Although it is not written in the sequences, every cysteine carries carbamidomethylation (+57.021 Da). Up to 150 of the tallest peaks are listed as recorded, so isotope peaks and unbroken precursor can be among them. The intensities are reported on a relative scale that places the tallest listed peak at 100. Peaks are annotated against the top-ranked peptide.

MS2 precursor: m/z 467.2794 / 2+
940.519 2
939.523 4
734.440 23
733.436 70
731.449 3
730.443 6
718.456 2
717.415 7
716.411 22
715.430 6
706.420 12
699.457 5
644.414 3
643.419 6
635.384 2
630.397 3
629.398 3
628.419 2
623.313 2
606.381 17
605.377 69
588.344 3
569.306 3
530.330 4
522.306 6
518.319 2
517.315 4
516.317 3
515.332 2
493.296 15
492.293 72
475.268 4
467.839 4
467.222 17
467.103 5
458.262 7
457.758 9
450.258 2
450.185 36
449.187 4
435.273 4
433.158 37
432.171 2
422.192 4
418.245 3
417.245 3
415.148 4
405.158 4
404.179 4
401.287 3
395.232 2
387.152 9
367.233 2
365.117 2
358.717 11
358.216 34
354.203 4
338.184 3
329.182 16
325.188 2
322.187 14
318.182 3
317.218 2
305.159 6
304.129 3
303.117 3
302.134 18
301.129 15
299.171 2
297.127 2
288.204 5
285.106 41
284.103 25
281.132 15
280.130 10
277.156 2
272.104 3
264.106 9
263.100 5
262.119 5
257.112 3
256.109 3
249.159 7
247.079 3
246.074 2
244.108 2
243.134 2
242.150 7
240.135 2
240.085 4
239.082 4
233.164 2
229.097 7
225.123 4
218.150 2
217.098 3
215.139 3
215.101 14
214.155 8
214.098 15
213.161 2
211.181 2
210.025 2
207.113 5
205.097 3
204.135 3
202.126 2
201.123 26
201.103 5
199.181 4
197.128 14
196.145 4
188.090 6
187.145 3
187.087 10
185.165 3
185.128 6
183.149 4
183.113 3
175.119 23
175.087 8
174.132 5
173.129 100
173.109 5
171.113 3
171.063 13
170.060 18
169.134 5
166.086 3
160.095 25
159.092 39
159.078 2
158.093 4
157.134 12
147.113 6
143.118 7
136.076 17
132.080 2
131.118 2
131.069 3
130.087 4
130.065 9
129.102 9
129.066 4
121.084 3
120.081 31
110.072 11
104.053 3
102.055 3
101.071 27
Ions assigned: 173.13: a2 | 492.29: y4 | 733.44: y6 | 605.38: y5 | 120.08: imm F | 101.07: imm Q | 201.12: b2 | 175.12: y1 | 734.44: y6 iso1 | 716.41: y6-NH3 | 606.38: y5 iso1 | 329.18: b3 | 493.30: y4 iso1 | 322.19: y2 | 717.42: y6-NH3 iso1 | 305.16: y2-NH3 | 174.13: a2 iso1 | 158.09: y1-NH3 | 435.27: y3 | 475.27: y4-NH3 | 418.25: y3-NH3 | 121.08: imm F iso1 | 183.11: b2-H2O | 318.18: int. GLF | 299.17: int. QIG | 202.13: b2 iso1
Suggested sequence: SLQIGLFR (confidence 99%)
Elemental formula: C43H72N12O11; Precursor mass error: -0.1 ppm; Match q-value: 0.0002; Source protein: Transcriptional regulator, MerR family (VC_A0056, Q9KNA9); Residues: 146-153; Residues the ladder does not order: S1-L2

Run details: Sampled organism(s): Vibrio cholerae O1 biovar El Tor str. N16961. Sample conditions: strain: N16961; material: membrane fraction; fraction: gel band 10. Enzyme used for proteolysis: trypsin. The measurements were made on Orbitrap Fusion Lumos.